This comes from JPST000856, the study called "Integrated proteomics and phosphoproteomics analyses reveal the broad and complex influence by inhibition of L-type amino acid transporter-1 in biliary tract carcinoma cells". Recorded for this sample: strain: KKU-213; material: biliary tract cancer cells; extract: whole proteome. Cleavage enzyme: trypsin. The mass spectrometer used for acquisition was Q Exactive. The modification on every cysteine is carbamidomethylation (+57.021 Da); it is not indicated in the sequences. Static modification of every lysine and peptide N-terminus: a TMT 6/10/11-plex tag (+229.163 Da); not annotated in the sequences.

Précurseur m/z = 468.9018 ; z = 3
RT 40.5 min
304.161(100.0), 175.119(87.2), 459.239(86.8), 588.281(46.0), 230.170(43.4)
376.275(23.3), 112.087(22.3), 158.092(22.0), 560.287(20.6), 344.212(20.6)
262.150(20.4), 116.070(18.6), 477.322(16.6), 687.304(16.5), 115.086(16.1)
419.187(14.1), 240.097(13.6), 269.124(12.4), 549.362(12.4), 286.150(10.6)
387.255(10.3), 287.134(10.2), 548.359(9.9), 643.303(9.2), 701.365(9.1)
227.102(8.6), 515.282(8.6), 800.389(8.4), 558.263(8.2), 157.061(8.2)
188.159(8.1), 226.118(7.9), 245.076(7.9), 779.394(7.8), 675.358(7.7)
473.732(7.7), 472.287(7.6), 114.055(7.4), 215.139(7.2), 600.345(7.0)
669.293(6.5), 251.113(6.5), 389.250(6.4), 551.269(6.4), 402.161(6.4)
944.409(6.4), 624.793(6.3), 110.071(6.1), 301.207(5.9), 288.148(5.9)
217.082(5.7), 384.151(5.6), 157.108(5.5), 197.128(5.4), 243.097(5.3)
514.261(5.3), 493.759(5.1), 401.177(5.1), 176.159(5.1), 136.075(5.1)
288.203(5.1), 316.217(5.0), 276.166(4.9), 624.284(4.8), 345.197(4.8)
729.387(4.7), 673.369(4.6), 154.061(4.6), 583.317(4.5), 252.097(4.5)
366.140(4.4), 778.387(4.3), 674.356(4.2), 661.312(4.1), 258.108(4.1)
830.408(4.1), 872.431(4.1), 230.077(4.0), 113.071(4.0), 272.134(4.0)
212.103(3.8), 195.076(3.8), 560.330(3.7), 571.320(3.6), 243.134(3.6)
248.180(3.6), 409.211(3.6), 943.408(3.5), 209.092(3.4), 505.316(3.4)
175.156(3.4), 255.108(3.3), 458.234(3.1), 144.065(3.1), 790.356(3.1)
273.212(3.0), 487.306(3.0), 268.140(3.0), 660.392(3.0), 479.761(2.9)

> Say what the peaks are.
* 112.087 = imm. R-NH3
* 157.108 = y1-H2O
* 158.092 = y1-NH3
* 175.119 = y1
* 215.139 = EL-CO internal
* 217.082 = DE-CO internal
* 230.170 = intact tag
* 243.134 = EL internal
* 245.076 = DE internal
* 272.134 = RD internal
* 286.150 = y2-H2O
* 287.134 = y2-NH3
* 288.148 = y4^2
* 304.161 = y2
* 316.217 = a1
* 344.212 = b1
* 401.177 = y3-H2O
* 402.161 = y3-NH3
* 409.211 = y6^2
* 419.187 = y3
* 459.239 = b2
* 473.732 = y7^2
* 493.759 = b6^2
* 514.261 = LERD internal
* 551.269 = b7^2
* 558.263 = y4-NH3
* 560.287 = a3
* 588.281 = b3
* 673.369 = a4
* 687.304 = y5-NH3
* 701.365 = b4
* 800.389 = y6-NH3
* 830.408 = b5

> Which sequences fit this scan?
NDELERDER
Probability correct: 0.99

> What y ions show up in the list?
y1, y2, y3, y4, y6 and y7.